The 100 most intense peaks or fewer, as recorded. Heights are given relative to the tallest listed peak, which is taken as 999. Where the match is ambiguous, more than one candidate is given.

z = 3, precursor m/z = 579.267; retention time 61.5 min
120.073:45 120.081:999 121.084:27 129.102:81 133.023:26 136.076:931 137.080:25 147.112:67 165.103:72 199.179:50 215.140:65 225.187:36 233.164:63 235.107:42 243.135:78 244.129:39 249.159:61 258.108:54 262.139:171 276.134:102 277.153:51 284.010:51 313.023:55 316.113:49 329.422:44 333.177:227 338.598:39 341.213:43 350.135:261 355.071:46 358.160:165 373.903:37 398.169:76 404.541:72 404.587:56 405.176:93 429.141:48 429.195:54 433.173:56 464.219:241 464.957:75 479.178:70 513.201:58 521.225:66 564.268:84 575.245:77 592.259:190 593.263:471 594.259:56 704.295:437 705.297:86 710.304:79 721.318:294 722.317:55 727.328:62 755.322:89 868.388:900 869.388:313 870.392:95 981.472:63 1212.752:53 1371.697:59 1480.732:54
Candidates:
#1 LQ[Deamidated]DAYYIFQEMADK - 0.99
Chemical formula: C79H114N16O26S
Calculated mass: 1734.7811 Da
Explained intensity: 85%
Bond coverage: 12 of 13
Protein's organism: Homo sapiens
Order taken from the database: L1-Q2
Peak assignments: 120.081 (imm F), 136.076 (imm Y), 868.388 (y7), 593.263 (y5), 704.295 (y6-17), 869.388 (y7 isotope), 721.318 (y6), 350.135 (int. DAY), 464.219 (y4), 333.177 (y3), 592.259 (b5), 262.139 (y2), 358.160 (b3), 276.134 (int. FQ), 870.392 (y7 2nd isotope), 405.176 (int. FQE), 755.322 (b6), 705.297 (y6-17 isotope), 564.268 (y9-17^2), 129.102 (y1-18), 243.135 (b2), 575.245 (b5-17), 398.169 (int. AYY), 479.178 (int. Q[Deamidated]DAY), 147.112 (y1), 215.140 (a2), 981.472 (y8), 727.328 (a6), 249.159 (int. YI-28), 513.201 (int. DAYY), 722.317 (y6 isotope), 258.108 (int. QE), 429.195 (b4), 277.153 (int. YI), 316.113 (int. Q[Deamidated]DA), 235.107 (int. AY), 244.129 (y2-18), 121.084 (imm F isotope), 137.080 (imm Y isotope)

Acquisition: The sample derives from Homo sapiens. enzyme=trypsin. Dissociation method: HCD.